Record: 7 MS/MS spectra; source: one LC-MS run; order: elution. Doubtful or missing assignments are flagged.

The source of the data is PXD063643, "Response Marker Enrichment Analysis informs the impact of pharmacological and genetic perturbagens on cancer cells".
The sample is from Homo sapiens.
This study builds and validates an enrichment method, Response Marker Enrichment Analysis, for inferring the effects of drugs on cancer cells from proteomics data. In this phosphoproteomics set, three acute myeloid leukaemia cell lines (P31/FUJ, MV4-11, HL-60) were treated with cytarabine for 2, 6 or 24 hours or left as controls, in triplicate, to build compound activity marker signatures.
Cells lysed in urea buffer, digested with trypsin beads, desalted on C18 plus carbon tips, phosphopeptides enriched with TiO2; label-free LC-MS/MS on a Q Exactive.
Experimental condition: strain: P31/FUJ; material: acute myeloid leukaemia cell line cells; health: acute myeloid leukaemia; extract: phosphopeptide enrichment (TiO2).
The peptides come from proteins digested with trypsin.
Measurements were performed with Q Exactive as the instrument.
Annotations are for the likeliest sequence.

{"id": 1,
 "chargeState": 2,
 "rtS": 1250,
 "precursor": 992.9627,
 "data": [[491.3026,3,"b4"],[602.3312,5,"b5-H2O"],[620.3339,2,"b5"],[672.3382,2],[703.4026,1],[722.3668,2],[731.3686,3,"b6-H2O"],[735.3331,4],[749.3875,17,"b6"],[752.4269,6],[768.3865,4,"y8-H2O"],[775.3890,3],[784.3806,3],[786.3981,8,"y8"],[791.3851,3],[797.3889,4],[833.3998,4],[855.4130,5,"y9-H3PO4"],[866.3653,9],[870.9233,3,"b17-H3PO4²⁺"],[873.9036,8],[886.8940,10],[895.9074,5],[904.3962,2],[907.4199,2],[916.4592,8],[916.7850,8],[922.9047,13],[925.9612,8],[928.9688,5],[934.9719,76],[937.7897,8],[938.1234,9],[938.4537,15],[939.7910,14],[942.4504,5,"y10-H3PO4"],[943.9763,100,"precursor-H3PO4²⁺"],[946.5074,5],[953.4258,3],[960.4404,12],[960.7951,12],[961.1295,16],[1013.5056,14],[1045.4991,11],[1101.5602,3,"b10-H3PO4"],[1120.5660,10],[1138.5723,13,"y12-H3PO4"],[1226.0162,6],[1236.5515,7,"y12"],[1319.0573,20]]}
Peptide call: KFSKEEPVSS[Phospho]GPEEAVGK
How sure: moderate
Next best: KFSKEEPVS[Phospho]SGPEEAVGK - very weak
The doubt is over which residue is modified.
Source protein: Nucleolar protein 56 (NOP56, O00567); Protein positions: 561-578; Species: Homo sapiens

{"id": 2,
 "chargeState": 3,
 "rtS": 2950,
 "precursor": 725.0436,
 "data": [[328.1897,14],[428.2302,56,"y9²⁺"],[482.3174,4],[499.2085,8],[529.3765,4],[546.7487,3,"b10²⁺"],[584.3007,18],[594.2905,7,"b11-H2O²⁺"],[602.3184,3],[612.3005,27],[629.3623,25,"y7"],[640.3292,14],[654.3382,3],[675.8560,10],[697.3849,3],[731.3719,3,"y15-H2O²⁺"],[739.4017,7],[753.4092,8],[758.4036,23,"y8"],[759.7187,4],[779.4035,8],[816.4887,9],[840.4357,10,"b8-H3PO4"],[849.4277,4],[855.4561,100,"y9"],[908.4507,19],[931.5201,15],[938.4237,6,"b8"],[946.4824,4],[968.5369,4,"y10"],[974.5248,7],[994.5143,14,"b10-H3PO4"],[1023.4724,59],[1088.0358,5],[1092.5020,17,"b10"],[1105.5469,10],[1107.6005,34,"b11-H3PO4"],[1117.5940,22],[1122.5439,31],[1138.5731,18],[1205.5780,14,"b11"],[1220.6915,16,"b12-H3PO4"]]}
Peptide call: S[Phospho]VSLVKDEPGLLPEGGSALPK
How sure: weak
Next best: SVS[Phospho]LVKDEPGLLPEGGSALPK - very weak
The doubt is over which residue is modified.
Source protein: NHS-like protein 2 (NHSL2, Q5HYW2); Protein positions: 574-594; Species: Homo sapiens

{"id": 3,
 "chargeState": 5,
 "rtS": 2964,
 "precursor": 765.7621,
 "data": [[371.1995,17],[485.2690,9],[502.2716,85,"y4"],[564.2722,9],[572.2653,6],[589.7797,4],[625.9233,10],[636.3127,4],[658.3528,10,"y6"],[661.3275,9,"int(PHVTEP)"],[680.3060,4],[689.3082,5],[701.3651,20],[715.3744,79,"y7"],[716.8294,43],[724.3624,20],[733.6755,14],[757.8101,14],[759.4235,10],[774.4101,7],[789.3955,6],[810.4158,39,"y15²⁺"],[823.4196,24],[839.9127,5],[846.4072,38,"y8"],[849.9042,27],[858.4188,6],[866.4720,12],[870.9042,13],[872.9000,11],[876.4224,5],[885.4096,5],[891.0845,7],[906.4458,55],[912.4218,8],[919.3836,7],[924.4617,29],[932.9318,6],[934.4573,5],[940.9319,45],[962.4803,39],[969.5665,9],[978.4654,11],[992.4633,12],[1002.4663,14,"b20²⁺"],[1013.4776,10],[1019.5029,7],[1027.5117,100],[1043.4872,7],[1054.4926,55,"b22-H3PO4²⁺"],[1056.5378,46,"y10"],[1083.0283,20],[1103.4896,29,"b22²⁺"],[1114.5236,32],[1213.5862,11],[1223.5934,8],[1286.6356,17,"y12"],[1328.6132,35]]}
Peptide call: NIS[Phospho]AGSLGSLLGHHHGQGAESDPHVTEPLMGGVPETR
How sure: very weak
Next best: NISAGS[Phospho]LGSLLGHHHGQGAESDPHVTEPLMGGVPETR - very weak; NISAGSLGS[Phospho]LLGHHHGQGAESDPHVTEPLMGGVPETR - very weak; NISAGSLGSLLGHHHGQGAES[Phospho]DPHVTEPLMGGVPETR - very weak
The doubt is over which residue is modified.

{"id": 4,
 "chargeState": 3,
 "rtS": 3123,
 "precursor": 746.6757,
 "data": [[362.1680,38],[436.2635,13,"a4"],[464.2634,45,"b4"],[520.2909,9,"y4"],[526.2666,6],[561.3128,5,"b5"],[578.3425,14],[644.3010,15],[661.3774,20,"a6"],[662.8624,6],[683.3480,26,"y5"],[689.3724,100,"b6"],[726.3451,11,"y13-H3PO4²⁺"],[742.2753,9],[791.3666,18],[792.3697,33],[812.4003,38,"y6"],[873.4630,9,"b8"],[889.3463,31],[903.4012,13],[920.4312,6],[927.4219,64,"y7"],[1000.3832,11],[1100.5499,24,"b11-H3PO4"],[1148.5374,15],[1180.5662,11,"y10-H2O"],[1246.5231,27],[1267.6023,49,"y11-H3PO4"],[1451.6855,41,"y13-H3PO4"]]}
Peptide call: [Gln->pyro-Glu]-QRPVPQPSS[Phospho]ASLDEYTLMR
How sure: weak
Next best: [Gln->pyro-Glu]-QRPVPQPSSAS[Phospho]LDEYTLMR - very weak; [Gln->pyro-Glu]-QRPVPQPS[Phospho]SASLDEYTLMR - very weak
The doubt is over which residue is modified.
Source protein: Insulin receptor substrate 2 (IRS2, Q9Y4H2); Protein positions: 584-602; Species: Homo sapiens

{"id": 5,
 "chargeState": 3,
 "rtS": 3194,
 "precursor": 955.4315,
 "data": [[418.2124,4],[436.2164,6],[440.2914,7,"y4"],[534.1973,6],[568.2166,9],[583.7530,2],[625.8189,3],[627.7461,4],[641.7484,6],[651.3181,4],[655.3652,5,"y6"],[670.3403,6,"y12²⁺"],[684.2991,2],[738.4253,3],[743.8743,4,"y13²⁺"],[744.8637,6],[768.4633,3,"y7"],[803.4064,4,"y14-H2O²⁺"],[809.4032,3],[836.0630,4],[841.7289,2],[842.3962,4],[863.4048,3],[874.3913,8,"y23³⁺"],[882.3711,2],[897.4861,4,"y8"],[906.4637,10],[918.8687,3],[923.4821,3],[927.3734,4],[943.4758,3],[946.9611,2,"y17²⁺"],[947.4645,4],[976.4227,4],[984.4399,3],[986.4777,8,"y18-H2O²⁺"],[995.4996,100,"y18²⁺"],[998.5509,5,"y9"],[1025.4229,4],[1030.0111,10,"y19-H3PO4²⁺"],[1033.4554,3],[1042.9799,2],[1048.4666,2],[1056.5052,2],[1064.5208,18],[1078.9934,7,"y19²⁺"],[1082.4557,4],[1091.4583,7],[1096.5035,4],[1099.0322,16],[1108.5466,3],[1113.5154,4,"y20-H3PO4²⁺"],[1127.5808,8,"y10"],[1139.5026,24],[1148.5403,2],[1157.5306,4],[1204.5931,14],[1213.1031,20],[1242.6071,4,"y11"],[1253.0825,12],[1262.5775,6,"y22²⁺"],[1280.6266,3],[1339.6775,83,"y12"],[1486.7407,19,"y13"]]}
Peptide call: GSVPLSS[Phospho]S[Phospho]PPATHFPDETEITNPVPK
How sure: weak
Next best: GS[Phospho]VPLSSS[Phospho]PPATHFPDETEITNPVPK - weak; GSVPLS[Phospho]SS[Phospho]PPATHFPDETEITNPVPK - very weak
The doubt is over which residue is modified.
Source protein: DNA topoisomerase 2-alpha (TOP2A, P11388); Protein positions: 1386-1411; Species: Homo sapiens

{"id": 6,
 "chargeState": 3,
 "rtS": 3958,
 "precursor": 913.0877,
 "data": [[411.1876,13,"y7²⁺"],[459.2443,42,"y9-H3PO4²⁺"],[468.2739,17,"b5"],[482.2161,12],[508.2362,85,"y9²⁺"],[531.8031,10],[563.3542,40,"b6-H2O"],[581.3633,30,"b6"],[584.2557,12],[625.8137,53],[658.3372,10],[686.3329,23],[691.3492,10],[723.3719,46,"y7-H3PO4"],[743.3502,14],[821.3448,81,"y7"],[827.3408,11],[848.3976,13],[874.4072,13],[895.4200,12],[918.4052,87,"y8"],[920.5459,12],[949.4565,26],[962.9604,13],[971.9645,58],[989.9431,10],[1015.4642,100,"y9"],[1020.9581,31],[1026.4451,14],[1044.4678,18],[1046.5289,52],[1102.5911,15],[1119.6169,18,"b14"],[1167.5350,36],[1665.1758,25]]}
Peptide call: TPGVLLPGAGGAAGFGMTS[Phospho]PPPPTS[Phospho]PSR
How sure: very weak
Next best: TPGVLLPGAGGAAGFGMT[Phospho]SPPPPTS[Phospho]PSR - very weak; TPGVLLPGAGGAAGFGMTS[Phospho]PPPPTSPS[Phospho]R - very weak
The doubt is over which residue is modified.

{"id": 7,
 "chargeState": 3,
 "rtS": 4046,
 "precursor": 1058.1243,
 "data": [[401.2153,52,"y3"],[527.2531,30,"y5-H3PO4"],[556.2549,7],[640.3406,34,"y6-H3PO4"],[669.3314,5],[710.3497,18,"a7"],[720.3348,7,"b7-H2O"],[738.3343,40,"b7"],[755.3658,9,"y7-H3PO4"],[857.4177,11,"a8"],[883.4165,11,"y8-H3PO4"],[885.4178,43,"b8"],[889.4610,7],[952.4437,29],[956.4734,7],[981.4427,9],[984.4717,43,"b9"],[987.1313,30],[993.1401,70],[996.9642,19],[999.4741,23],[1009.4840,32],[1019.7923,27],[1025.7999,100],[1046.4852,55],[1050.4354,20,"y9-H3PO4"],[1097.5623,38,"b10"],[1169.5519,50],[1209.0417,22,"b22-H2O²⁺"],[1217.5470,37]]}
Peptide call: DSLLDGHFVLATLSDTDSHS[Phospho]QDLGS[Phospho]PER
How sure: weak
Next best: DSLLDGHFVLATLSDTDS[Phospho]HSQDLGS[Phospho]PER - very weak; DSLLDGHFVLATLS[Phospho]DTDSHSQDLGS[Phospho]PER - very weak; DSLLDGHFVLATLSDT[Phospho]DSHSQDLGS[Phospho]PER - very weak
The doubt is over which residue is modified.
Source protein: Cell cycle checkpoint control protein RAD9A (RAD9A, Q99638); Protein positions: 253-280; Species: Homo sapiens